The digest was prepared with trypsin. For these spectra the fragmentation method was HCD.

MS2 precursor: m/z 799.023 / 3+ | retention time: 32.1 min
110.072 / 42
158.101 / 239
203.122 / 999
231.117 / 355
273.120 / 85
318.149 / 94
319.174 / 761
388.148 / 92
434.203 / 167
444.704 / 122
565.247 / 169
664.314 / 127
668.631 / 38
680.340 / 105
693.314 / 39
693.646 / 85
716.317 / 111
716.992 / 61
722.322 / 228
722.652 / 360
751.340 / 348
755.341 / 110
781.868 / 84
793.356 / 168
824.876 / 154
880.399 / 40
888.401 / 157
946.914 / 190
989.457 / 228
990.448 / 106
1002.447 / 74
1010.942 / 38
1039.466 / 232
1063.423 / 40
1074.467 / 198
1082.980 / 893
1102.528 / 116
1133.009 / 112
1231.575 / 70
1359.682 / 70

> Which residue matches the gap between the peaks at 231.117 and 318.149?
Observed difference: 87.032. Matching residue: serine (S). Residue mass: 87.032.

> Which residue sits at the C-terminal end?
R = arginine.

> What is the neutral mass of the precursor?
That works out to 2394.047 Da: (m/z − 1.00728) × 3.

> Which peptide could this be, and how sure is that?
MVSGQDESSDKEITHSVMDSGR
ID confidence: 99%

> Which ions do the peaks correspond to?
319.174 y3 +SGR
434.203 y4 +D
565.247 y5 +M
664.314 y6 +V
751.340 y7 +S
888.401 y8 +H
444.704 y8++
989.457 y9 +T
1102.528 y10 +I
1231.575 y11 +E
1359.682 y12 +K
680.340 y12++
824.876 y15++ +SSD
946.914 y17++ +DE
1010.942 y18++ +Q
1039.466 y19++ +G
693.314 y19+++
1082.980 y20++ +S
722.322 y20+++
755.341 y21+++ +V
231.117 b2 +MV
318.149 b3 +S
880.399 y16-H2O++
1002.447 y18-NH3++
1074.467 y20-NH3++
203.122 a2
793.356 p-NH3+++
273.120 int SGQ
388.148 int SGQD
110.072 immonium H
693.646 y19+++ iso1
722.652 y20+++ iso1